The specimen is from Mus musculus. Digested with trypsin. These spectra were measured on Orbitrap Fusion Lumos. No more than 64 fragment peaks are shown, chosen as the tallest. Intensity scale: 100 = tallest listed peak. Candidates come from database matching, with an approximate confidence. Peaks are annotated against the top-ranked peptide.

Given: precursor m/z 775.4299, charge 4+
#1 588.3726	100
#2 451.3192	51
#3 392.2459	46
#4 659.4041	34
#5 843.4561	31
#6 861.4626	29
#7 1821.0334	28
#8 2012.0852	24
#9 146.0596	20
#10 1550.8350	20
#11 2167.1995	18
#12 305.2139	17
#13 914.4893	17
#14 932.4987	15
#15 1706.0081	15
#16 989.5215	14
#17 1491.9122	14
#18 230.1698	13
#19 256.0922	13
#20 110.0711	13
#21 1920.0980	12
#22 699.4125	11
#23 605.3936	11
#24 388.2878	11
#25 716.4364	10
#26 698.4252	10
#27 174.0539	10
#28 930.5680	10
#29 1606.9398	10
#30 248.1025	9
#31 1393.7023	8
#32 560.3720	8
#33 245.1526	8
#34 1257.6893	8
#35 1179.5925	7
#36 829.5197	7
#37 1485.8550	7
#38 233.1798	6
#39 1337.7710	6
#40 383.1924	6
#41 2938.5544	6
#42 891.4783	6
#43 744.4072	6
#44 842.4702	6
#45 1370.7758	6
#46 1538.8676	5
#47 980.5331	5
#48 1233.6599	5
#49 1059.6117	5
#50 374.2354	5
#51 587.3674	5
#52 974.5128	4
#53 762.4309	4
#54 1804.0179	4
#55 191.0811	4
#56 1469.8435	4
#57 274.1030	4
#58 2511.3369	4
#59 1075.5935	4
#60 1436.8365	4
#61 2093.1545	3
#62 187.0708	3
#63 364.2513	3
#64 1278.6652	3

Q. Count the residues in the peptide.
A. Residue count: 20.

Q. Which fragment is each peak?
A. 451.3192 [y1], 716.4364 [y3], 829.5197 [y4], 930.5680 [y5], 1059.6117 [y6], 1491.9122 [y7], 1606.9398 [y8], 1706.0081 [y9], 1821.0334 [y10], 1920.0980 [y11], 2167.1995 [y13], 392.2459 [b1], 588.3726 [b3], 659.4041 [b4], 861.4626 [b6], 932.4987 [b7], 989.5215 [b8], 1179.5925 [b9], 1278.6652 [b10], 1393.7023 [b11], 2511.3369 [b18], 698.4252 [y3-H2O], 699.4125 [y3-NH3], 1804.0179 [y10-NH3], 2093.1545 [y12-NH3], 1075.5935 [y13-NH3++], 843.4561 [b6-H2O], 914.4893 [b7-H2O], 364.2513 [a1], 560.3720 [a3], 187.0708 [internal-AD], 248.1025 [internal-GW[Trp->Kynurenin]], 256.0922 [internal-ADS-H2O], 274.1030 [internal-ADS], 383.1924 [internal-PVAD], 762.4309 [internal-DVDK[TMTpro]], 110.0711 [Imm-H], 305.2139 [tag ion]

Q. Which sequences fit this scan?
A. [TMTpro]-SPVADSAGW[Trp->Kynurenin]VDVDK[TMTpro]ETLQHK[TMTpro]
ID confidence: good, 90%

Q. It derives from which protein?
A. Sulfide:quinone oxidoreductase, mitochondrial (Sqor, Q9R112), residues 307 to 326.

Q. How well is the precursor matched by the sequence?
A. By calculation the m/z is 775.4289, which means an error of +1.3 ppm.

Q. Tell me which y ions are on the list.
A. y1, y3, y4, y5, y6, y7, y8, y9, y10, y11 and y13.